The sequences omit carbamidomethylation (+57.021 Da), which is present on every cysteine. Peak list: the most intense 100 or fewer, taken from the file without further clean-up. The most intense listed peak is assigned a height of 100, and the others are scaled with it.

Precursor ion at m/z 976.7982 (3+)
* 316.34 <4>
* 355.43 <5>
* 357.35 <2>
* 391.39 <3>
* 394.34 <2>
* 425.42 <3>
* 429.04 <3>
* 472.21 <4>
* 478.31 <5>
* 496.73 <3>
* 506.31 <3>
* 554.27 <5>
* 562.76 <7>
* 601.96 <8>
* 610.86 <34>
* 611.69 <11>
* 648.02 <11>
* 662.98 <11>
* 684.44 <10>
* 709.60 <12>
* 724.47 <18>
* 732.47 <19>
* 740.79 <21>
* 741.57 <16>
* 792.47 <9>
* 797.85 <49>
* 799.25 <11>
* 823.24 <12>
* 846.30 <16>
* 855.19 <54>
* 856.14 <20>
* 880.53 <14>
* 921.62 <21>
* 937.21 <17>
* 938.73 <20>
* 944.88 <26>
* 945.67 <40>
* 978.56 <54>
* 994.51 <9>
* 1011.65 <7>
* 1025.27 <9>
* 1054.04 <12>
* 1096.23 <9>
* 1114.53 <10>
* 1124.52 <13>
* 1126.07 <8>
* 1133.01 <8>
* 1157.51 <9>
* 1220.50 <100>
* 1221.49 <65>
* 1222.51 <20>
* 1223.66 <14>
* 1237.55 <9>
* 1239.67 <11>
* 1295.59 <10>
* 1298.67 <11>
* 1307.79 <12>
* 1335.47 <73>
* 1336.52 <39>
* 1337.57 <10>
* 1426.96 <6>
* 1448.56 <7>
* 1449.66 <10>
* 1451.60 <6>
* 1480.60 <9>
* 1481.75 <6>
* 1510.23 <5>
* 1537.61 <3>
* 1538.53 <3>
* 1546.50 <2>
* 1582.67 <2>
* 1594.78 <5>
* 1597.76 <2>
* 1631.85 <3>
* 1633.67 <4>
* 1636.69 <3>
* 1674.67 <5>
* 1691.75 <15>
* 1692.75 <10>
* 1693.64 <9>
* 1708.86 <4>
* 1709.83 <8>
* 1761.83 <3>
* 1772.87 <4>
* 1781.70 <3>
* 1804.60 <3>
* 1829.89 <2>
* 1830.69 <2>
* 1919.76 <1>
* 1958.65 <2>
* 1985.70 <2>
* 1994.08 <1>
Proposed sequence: QRPEQGLEWIGWIDPENGDTEYAPK
Certainty: high
Modified residues: none
Matched intensity: 52%
Bonds covered: 11 of 24
Ions assigned: 478.31 is y4 | 610.86 is y11++ | 648.02 is b11++ | 740.79 is b12++ | 792.47 is b7-NH3 | 797.85 is b13++ | 823.24 is y7 | 846.30 is y15++ or b14-H2O++ | 855.19 is b14++ | 880.53 is y8 | 994.51 is y9 | 1025.27 is b17++ | 1124.52 is b9 | 1220.50 is y11 | 1221.49 is y11 isotope | 1237.55 is b10 | 1298.67 is b22-H2O++ | 1307.79 is b22++ | 1335.47 is y12 | 1336.52 is y12 isotope | 1448.56 is y13 | 1480.60 is b12 | 1481.75 is b12 isotope | 1674.67 is y15-NH3 | 1691.75 is y15 | 1692.75 is y15 isotope | 1708.86 is b14

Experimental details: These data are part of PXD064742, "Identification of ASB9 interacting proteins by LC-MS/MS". Organism: Mus musculus. The sample: material: testis lysate; treatment: immunoprecipitation with anti-ASB9 antibody; extract: ASB9 immunoprecipitate, in-gel digest. Proteins were digested with trypsin. Which instrument? LTQ Orbitrap Velos. Fragment m/z values are accurate only to about 0.5.